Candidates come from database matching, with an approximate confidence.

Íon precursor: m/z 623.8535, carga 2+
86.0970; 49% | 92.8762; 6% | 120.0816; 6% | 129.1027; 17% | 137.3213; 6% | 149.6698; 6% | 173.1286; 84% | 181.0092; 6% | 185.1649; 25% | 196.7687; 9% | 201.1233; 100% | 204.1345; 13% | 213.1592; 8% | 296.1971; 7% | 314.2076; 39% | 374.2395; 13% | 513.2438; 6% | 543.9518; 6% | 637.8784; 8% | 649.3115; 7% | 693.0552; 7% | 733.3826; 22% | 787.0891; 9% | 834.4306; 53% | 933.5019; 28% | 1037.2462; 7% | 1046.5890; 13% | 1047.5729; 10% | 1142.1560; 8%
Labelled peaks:
  204.13 y2 +GK
  374.24 y4 +GI
  733.38 y8
  834.43 y9 +T
  933.50 y10 +V
  1046.59 y11 +I
  201.12 b2 +TV
  314.21 b3 +I
  129.10 y1-H2O
  296.20 b3-H2O
  173.13 a2
  185.16 int. VI-CO
  213.16 int. VI
  86.10 Imm-L/I
Call: TVIVTGSNTGIGK, probability 99%
Molecular formula: C53H95N15O19 | Calculated mass: 1245.6929 Da | Error: -0.3 ppm | Residues the ladder does not order: T1-V2, G6-T9, G10-I11, G12-K13

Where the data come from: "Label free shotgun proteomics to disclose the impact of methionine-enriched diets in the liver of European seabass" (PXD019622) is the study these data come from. Taxonomy: Dicentrarchus labrax. Sample details: material: liver; time: 85 days of feeding. Enzyme used for proteolysis: trypsin. Spectra from Q Exactive.